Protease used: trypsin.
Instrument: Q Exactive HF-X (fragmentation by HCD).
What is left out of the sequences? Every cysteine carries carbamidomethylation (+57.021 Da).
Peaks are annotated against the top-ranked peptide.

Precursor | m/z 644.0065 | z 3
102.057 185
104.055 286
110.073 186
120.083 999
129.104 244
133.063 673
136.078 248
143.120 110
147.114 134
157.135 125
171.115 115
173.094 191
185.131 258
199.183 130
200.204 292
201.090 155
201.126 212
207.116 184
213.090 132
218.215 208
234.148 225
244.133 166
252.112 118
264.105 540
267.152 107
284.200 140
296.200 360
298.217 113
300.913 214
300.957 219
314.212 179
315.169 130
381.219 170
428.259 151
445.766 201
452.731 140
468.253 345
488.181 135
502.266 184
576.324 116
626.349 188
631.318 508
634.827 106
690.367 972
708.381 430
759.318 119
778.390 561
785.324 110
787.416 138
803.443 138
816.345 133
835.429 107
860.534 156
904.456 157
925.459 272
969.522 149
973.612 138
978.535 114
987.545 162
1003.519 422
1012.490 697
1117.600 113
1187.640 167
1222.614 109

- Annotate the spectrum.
  147.114 -> y1, 234.148 -> y2, 381.219 -> y3, 468.253 -> y4, 631.318 -> y5, 778.390 -> y6, 925.459 -> y7, 1012.490 -> y8, 708.381 -> b6, 129.104 -> y1-H2O, 213.090 -> b2-H2O, 576.324 -> b5-H2O, 690.367 -> b6-H2O, 787.416 -> b7-H2O, 987.545 -> b9-H2O, 102.057 -> a1, 201.126 -> int. LS, 252.112 -> int. HN, 110.073 -> immonium H, 120.083 -> immonium F, 136.078 -> immonium Y

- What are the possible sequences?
  ETLLHNPLSFFYSFSK
Confidence: very high, 99%